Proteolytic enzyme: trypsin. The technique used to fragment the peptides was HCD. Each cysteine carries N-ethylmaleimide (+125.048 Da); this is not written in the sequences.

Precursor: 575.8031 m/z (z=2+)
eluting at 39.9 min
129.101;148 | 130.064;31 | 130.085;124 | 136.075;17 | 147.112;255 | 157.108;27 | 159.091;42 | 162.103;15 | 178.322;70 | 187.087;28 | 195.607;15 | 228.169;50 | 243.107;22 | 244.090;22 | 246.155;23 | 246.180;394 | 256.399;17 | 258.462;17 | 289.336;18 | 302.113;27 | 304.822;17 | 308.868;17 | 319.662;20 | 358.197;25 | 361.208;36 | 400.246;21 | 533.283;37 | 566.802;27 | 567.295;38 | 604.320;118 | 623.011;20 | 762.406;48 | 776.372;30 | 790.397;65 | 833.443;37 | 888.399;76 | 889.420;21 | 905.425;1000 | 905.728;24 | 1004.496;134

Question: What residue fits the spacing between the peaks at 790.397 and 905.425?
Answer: The spacing of 115.028 matches aspartate (D), whose residue mass is 115.027.

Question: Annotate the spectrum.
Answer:
y1-H2O 129.101
y1-NH3 130.085
y1 147.112
W immonium 159.091
y2-H2O 228.169
y2 246.180
int WD 302.113
y3 361.208
b4 533.283
parent-H2O++ 566.802
parent-NH3++ 567.295
b5 604.320
a6 762.406
b6 790.397
b7-NH3 888.399
b7 905.425
b8 1004.496

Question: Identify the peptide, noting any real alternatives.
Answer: RQFTAWDVK (confidence 0.99)